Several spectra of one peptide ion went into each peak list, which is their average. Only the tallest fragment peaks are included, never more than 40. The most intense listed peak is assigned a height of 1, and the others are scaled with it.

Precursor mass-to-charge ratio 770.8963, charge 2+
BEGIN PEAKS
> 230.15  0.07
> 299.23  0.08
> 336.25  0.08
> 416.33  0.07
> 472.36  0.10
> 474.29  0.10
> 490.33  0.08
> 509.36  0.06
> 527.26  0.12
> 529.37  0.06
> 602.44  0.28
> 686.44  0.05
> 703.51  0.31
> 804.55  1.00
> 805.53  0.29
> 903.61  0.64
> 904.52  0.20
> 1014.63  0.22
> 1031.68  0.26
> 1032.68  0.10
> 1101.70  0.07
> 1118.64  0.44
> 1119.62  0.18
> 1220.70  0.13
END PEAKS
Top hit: SSFTSQVTTINDLK
Estimated confidence: good, 90%
Molecular formula: C66H109N17O25
Share of listed intensity explained: 83%
Bonds covered: 6 of 13
Fragment ions:
BEGIN PEAKS
> 230.15  0.07 unassigned
> 299.23  0.08 unassigned
> 336.25  0.08 unassigned
> 416.33  0.07 unassigned
> 472.36  0.10 y4-NH3
> 474.29  0.10 unassigned
> 490.33  0.08 unassigned
> 509.36  0.06 unassigned
> 527.26  0.12 unassigned
> 529.37  0.06 unassigned
> 602.44  0.28 y5
> 686.44  0.05 y6-NH3
> 703.51  0.31 y6
> 804.55  1.00 y7
> 805.53  0.29 y7 M+1
> 903.61  0.64 y8
> 904.52  0.20 y8 M+1
> 1014.63  0.22 y9-NH3
> 1031.68  0.26 y9
> 1032.68  0.10 y9 M+1
> 1101.70  0.07 y10-NH3
> 1118.64  0.44 y10
> 1119.62  0.18 y10 M+1
> 1220.70  0.13 unassigned
END PEAKS

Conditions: Biological source: Zea mays. Ions fragmented via HCD. Expect fragment mass errors of up to 0.5 m/z.